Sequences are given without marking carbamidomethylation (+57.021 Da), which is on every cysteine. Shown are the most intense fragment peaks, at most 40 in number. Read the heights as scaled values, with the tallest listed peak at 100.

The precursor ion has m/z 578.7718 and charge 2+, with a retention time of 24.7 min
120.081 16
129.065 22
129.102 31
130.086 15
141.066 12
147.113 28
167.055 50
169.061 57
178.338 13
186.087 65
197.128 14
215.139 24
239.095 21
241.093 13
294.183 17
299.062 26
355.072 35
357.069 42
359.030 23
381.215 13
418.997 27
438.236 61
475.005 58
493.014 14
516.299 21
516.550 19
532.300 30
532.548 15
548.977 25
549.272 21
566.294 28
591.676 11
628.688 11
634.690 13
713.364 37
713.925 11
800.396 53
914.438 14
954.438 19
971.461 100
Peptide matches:
- GQGNSFQGSFK (high, 99%)
Elemental formula: C50H73N15O17
Calculated mass: 1155.5309 Da
Measured neutral mass: 1155.529 Da
Order not fixed by the main ion series: G1-Q2
Fragment ions:
* 120.08 = Imm-F
* 129.10 = y1-H2O
* 130.09 = y1-NH3
* 147.11 = y1
* 169.06 = b2-NH3
* 186.09 = b2
* 294.18 = y2
* 381.22 = y3
* 438.24 = y4
* 549.27 = y5-NH3
* 566.29 = y5
* 713.36 = y6
* 800.40 = y7
* 914.44 = y8
* 954.44 = y9-NH3
* 971.46 = y9

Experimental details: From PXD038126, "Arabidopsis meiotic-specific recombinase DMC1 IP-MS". The biological source of the sample is Arabidopsis thaliana. Sample details: treatment: anti-FLAG immunoprecipitation. Proteolytic enzyme: trypsin. Recorded with HCD fragmentation (instrument: Orbitrap Fusion Lumos).